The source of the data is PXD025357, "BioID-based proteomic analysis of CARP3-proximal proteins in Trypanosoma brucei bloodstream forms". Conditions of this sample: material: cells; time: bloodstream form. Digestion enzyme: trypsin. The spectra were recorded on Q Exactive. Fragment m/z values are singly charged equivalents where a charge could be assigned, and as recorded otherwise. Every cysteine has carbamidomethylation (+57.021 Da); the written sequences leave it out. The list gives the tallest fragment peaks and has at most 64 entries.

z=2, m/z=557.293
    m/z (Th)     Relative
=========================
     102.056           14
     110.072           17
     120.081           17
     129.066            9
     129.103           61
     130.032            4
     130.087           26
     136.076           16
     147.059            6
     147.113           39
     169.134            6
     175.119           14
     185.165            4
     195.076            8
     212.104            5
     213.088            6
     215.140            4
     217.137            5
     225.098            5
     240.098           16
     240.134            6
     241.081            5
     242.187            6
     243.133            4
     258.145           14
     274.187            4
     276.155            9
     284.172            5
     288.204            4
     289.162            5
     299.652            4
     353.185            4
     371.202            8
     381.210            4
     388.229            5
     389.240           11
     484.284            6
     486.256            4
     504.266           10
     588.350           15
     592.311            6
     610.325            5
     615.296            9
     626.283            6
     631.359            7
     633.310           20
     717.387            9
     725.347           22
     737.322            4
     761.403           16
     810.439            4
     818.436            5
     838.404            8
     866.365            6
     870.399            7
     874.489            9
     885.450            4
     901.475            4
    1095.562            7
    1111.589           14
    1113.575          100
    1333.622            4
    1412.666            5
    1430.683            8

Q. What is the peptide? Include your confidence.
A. [-17.0265]-QQLKEDLEK (99%)

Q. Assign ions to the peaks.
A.
1113.575,prec
129.103,y1-H2O
147.113,y1
130.087,y1-NH3
725.347,b6
633.310,y5
761.403,y6
240.098,b2
258.145,y2-H2O
102.056,imm. E
389.240,y3
504.266,y4
615.296,y5-H2O
874.489,y7
276.155,y2
592.311,b5-H2O
610.325,b5
212.104,a2
353.185,b3
486.256,y4-H2O
381.210,y6^2

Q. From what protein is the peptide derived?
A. Retrotransposon hot spot (RHS) protein, putative retrotransposon hot spot protein 4 (RHS4), putative (TB927.1.120, Q8IFI8), residues 475 to 483.

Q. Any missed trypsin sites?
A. Yes, 1: after K4.

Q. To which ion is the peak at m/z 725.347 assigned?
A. The signal at m/z 725.347 corresponds to b6, namely the first 6 residues (QQLKED), charge 1+.

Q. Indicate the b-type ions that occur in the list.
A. b2, b3, b5 and b6.